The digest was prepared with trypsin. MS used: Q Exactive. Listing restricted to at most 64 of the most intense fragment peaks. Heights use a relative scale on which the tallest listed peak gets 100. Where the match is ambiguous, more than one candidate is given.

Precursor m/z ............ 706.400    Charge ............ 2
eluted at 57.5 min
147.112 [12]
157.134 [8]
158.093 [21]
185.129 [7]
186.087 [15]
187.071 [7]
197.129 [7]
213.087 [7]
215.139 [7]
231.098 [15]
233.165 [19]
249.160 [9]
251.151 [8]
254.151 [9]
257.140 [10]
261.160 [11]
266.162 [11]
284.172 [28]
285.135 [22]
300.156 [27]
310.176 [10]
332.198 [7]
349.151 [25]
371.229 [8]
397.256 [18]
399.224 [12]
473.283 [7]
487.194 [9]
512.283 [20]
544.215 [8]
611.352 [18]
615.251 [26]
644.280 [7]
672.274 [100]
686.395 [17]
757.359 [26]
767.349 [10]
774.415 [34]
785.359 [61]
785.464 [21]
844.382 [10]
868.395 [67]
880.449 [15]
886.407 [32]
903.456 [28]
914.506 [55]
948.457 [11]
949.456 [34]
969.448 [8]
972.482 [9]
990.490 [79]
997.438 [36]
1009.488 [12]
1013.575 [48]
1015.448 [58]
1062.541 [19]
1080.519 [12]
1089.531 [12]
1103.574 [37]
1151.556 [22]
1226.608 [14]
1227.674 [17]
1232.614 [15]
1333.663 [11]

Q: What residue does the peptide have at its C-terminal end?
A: Residue: arginine (R).

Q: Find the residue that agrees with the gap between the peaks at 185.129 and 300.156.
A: Gap of 115.027 observed, consistent with residue mass 115.027 for aspartate (D).

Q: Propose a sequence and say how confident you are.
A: ALDVVEVNVANLR (confidence 99%)

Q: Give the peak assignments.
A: a2 at 157.134, y1-NH3 at 158.093, b2 at 185.129, b3 at 300.156, a4 at 371.229, b4 at 399.224, y4 at 473.283, y6 at 686.395, y7 at 785.464, y8 at 914.506, y9 at 1013.575, y11 at 1227.674
Probable co-eluting peptide: HFSDGAGLTELSEYVDLHK (3+, m/z 706.68): y1 at 147.112, y2 at 284.172, b2 at 285.135, y3 at 397.256, b4 at 487.194, y4 at 512.283, b5 at 544.215, y5 at 611.352, b6 at 615.251, b7 at 672.274, y6 at 774.415, b8 at 785.359, b9 at 886.407, y7 at 903.456, y8 at 990.490, b10 at 1015.448, y9 at 1103.574, y10 at 1232.614, y11 at 1333.663